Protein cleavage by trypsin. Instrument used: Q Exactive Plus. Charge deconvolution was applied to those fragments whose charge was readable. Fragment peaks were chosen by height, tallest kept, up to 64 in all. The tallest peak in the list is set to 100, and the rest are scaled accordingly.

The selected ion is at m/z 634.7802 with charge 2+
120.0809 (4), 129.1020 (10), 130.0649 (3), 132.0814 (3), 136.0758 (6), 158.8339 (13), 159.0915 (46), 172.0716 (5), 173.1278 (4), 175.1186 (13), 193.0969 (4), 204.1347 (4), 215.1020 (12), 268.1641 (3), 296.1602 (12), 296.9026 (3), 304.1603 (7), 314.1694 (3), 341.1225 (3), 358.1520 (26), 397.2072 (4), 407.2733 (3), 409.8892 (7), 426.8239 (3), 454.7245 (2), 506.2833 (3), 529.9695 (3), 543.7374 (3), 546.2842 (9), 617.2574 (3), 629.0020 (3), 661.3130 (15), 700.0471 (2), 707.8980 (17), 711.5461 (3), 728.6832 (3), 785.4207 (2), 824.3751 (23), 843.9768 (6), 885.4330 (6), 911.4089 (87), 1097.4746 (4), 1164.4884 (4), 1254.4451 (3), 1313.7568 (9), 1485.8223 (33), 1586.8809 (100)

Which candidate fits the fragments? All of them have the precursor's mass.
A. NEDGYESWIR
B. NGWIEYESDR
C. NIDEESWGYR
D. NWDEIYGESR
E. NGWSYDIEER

(E)

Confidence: 99%
Fragment ions: 175.1186 y1 | 304.1603 y2 | 546.2842 y4 | 661.3130 y5 | 824.3751 y6 | 911.4089 y7 | 172.0716 b2 | 358.1520 b3 | 341.1225 b3-NH3 | 136.0758 immonium Y | 159.0915 immonium W